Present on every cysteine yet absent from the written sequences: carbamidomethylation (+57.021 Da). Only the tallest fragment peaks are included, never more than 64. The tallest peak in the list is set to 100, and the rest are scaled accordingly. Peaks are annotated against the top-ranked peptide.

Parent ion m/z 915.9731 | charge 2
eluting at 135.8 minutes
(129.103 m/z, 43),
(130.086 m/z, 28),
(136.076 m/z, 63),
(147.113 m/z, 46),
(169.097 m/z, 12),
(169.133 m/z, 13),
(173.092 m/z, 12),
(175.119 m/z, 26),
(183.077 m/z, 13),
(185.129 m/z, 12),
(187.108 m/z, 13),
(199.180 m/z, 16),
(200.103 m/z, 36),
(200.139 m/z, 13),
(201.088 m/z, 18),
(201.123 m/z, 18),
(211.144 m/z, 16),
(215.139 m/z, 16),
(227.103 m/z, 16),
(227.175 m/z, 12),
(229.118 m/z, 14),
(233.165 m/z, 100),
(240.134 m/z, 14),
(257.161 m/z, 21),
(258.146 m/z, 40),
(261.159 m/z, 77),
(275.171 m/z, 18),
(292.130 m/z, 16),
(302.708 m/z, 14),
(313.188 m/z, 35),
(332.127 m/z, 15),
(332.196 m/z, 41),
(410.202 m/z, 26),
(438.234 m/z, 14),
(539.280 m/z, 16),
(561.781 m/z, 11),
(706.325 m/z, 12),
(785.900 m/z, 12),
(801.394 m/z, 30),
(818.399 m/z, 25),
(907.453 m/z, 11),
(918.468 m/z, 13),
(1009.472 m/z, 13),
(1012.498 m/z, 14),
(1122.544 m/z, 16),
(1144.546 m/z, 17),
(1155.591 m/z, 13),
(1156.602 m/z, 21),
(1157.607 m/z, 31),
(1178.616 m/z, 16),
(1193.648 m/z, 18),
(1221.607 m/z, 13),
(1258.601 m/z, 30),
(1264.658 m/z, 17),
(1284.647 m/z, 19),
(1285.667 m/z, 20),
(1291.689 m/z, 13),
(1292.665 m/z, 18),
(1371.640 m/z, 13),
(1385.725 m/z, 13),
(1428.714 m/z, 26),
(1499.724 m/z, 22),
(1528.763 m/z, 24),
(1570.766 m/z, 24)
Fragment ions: y1 at 147.113; y2 at 275.171; y3 at 438.234; y4 at 539.280; y10 at 1144.546; y11 at 1258.601; y13 at 1428.714; y14 at 1499.724; y15 at 1570.766; y15++ at 785.900; b2 at 261.159; b3 at 332.196; b10 at 1009.472; b11 at 1122.544; b12 at 1221.607; b13 at 1292.665; y1-H2O at 129.103; y1-NH3 at 130.086; y2-H2O at 257.161; y2-NH3 at 258.146; a2 at 233.165; a13 at 1264.658; parent-NH3++ at 907.453; int(AT) at 173.092; int(LA) at 185.129; int(AAG) at 200.103; int(YQ) at 292.130; int(LAAG) at 313.188; imm(Y) at 136.076
Best hit: FLAAGLNADNLVATYQK + a sodium ion in place of a proton (+21.982 Da) (site open)
Conf.: 90%
From protein: Large ribosomal subunit protein uL18 (rpl-5, P49405)
Position in protein: 225-241
Species: Caenorhabditis elegans
Measured neutral mass: 1829.932 Da

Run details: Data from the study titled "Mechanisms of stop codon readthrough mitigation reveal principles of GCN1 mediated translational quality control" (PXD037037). Species listed for the study: Caenorhabditis elegans and Homo sapiens. Protease: trypsin. Run on Q Exactive HF, fragmented with HCD.